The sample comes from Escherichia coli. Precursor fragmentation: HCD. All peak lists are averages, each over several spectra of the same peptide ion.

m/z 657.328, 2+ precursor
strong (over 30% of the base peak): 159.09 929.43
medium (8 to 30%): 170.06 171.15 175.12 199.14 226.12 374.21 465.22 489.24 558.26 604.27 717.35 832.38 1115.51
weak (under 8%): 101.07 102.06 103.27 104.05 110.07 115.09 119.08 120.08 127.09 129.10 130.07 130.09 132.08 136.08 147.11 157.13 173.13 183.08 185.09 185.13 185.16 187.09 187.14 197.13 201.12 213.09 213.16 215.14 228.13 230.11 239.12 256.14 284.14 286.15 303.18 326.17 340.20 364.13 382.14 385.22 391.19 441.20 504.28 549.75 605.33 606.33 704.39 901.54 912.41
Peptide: VVWPDLDDAQR 99%
Monoisotopic mass: 1312.6412 Da; Protein: Peptidase B (pepB, P37095); Taxon: Escherichia coli
Fragment ions: Imm-W = 159.09, y8 = 929.43, a2 = 171.15, y8 2+ = 465.22, y6 = 717.35, b2 = 199.14, y7 = 832.38, y9 = 1115.51, y3 = 374.21, y4 = 489.24, y1 = 175.12, y9 2+ = 558.26, y5 = 604.27, int(PD) = 213.09, y9-NH3 2+ = 549.75, b3 = 385.22, y2-NH3 = 286.15, Imm-Q = 101.07, y8-NH3 = 912.41, int(PD-CO) = 185.09, int(PDL) = 326.17, int(WP-CO) = 256.14, int(WP) = 284.14, int(PDLD) = 441.20, y2 = 303.18